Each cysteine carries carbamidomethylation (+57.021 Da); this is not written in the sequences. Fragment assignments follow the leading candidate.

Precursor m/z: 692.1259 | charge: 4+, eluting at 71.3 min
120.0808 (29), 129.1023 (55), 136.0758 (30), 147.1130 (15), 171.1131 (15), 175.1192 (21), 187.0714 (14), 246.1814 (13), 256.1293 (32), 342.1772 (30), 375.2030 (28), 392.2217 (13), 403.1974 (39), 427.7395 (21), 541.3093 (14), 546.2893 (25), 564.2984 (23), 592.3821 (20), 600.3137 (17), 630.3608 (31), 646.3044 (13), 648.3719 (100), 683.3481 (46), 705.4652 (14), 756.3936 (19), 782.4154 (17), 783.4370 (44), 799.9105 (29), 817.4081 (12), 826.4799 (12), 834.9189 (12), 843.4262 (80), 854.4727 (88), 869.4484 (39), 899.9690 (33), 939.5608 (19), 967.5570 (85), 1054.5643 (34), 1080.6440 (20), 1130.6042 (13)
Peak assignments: {"175.1192": "y1 +R", "546.2893": "y4 +ELE", "683.3481": "y5 +H", "342.1772": "y5++", "782.4154": "y6 +V", "869.4484": "y7 +S", "1054.5643": "y9 +GK", "756.3936": "y13++", "799.9105": "y14++ +S", "843.4262": "y15++ +S", "899.9690": "y16++ +L", "600.3137": "y16+++", "541.3093": "b5", "783.4370": "b7 +LE", "392.2217": "b7++", "854.4727": "b8 +A", "427.7395": "b8++", "967.5570": "b9 +L", "1080.6440": "b10 +L", "834.9189": "y15-NH3++", "826.4799": "a8", "939.5608": "a9"}
Top candidate: ALRAELEALLSSKDDVGKSVHELER (prob. 99%)
Elemental formula: C118H201N35O41 | Calculated mass: 2764.4719 Da | Precursor error: +0.9 ppm | Bond coverage: 13 of 24 | Protein: Myosin-14 (MYH14, Q7Z406) | Location: 1525-1549 | Organism: Homo sapiens | Observed mass: 2764.474 Da | Stretches of unproven order: A1-E5, L6-E7, K13-V16, G17-K18, E22-E24

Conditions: The biological source of the sample is Homo sapiens. Enzyme: trypsin. The method of fragmentation was HCD.